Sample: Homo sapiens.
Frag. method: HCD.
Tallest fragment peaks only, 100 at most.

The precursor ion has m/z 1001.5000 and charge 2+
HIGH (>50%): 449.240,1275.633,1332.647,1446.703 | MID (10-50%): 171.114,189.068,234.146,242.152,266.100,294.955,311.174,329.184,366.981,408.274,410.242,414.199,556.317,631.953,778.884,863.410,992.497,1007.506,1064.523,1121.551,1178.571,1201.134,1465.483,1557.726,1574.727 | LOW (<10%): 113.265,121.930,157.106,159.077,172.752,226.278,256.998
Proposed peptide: AVASVQNGPGGGPSSSSIGSASK
Est. probability: 99%
Alternatives: none
Modified residues: none
Share of listed intensity explained: 72%
Bonds covered: 12 of 22
Organism: Homo sapiens
Measured neutral mass: 2000.985 Da
Order not fixed by the main ion series: A1-V2, V5-Q6, P13-I18, G19-A21, S22-K23
Assigned peaks: y2 (234.146); y5 (449.240); y11 (1007.506); y12 (1064.523); y13 (1121.551); y14 (1178.571); y15 (1275.633); y16 (1332.647); y17 (1446.703); b2 (171.114); b3 (242.152); b4 (329.184); b6 (556.317); y18-NH3 (1557.726); b4-H2O (311.174); b5-H2O (410.242); prec-H2O++ (992.497); int. AS (159.077)